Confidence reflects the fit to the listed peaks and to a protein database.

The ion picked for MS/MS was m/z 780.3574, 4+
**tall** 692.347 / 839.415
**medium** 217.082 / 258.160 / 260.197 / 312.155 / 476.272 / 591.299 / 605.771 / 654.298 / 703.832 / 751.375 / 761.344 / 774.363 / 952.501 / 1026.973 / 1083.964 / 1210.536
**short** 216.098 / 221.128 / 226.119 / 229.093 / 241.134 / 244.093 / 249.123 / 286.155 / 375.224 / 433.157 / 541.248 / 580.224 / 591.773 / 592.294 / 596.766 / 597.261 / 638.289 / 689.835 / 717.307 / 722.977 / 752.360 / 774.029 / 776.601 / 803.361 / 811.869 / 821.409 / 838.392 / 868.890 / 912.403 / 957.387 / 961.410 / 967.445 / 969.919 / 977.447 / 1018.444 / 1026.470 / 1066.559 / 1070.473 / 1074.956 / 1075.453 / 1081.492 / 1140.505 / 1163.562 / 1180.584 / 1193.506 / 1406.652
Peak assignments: int TN (216.098) | int SE (217.082) | int FT-CO (221.128) | b2-NH3 (226.119) | int NN (229.093) | int EN (244.093) | int FT (249.123) | y2 (260.197) | int PVD (312.155) | y3 (375.224) | int TDTD (433.157) | y4 (476.272) | b9++ (541.248) | y5 (591.299) | b10-H2O++ (596.766) | b10-NH3++ (597.261) | b10++ (605.771) | b5 (638.289) | b11++ (654.298) | y6 (692.347) | b12++ (703.832) | b19+++ (722.977) | b6 (751.375) | b13++ (761.344) | b14-NH3++ (803.361) | b14++ (811.869) | y7-H2O (821.409) | y7 (839.415) | b15++ (868.890) | b16++ (912.403) | y8 (952.501) | b17-NH3++ (961.410) | b8 (967.445) | b17++ (969.919) | b19-H2O++ (1074.956) | b19-NH3++ (1075.453) | b9 (1081.492) | b19++ (1083.964) | b20++ (1140.505) | y10-NH3 (1163.562) | y10 (1180.584) | b10-NH3 (1193.506) | b10 (1210.536) | b12 (1406.652)
Match: NKEQ(deam)HLSENEPVDTNSDNNLFTDTDLK - 50% / N(deam)KEQHLSENEPVDTNSDNNLFTDTDLK - 40%
These differ only in where the modification sits.

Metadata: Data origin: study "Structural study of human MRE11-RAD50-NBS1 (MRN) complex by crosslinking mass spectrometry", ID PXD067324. Organism: Homo sapiens. Crosslinking mass spectrometry of purified recombinant human MRE11-RAD50-NBS1 (MRN) complex bound to DNA in the presence of ATM, to support cryo-EM structural models of DNA end sensing. One crosslinked gel sample was injected twice with two stepped collision energy settings. Conditions of this sample: material: purified recombinant MRN complex with ATM and DNA; strain: Expi293F (expression host); treatment: BS3 crosslinking with 80 bp dsDNA, ATP and ATM; extract: in-gel trypsin digest. Peptides were generated by digestion with trypsin. The mass spectrometer was Orbitrap Exploris 480. The software merged each recognised isotope cluster into one peak at charge 1.